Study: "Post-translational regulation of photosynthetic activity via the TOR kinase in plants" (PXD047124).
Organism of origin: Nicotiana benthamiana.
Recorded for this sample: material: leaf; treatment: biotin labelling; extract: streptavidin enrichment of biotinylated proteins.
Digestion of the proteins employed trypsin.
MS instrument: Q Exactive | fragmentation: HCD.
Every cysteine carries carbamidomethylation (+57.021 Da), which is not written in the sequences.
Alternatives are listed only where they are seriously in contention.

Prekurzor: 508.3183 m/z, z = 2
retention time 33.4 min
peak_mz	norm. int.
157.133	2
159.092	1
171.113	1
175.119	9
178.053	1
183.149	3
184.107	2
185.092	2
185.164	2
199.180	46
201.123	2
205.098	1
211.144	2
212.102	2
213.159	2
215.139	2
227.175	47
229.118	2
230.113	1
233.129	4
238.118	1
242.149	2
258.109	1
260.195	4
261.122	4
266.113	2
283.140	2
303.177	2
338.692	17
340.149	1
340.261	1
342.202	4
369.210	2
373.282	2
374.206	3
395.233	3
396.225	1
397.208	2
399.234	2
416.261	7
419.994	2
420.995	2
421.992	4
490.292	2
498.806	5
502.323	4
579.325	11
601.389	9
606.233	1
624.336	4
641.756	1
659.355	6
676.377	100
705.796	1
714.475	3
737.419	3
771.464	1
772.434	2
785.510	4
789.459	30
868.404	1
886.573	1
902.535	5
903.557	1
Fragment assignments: [(175.119, "y1+"), (303.177, "y2+"), (416.261, "y3+"), (579.325, "y4+"), (676.377, "y5+"), (338.692, "y5++"), (789.459, "y6+"), (395.233, "y6++"), (227.175, "b2+"), (340.261, "b3+"), (399.234, "y3-NH3+"), (659.355, "y5-NH3+"), (772.434, "y6-NH3+"), (199.180, "a2+"), (183.149, "int(LP-CO)"), (211.144, "int(LP)"), (233.129, "int(PY-CO)"), (242.149, "int(LQ)"), (261.122, "int(PY)"), (374.206, "int(LPY)")]
Call: LLLPYLQR (confident, 99%)
Modifications: none
Chemical formula: C49H82N12O11
Precursor error: -0.5 ppm
Share of listed intensity explained: 75%
Backbone bonds with an ion: 6 of 7
Order not fixed by the main ion series: none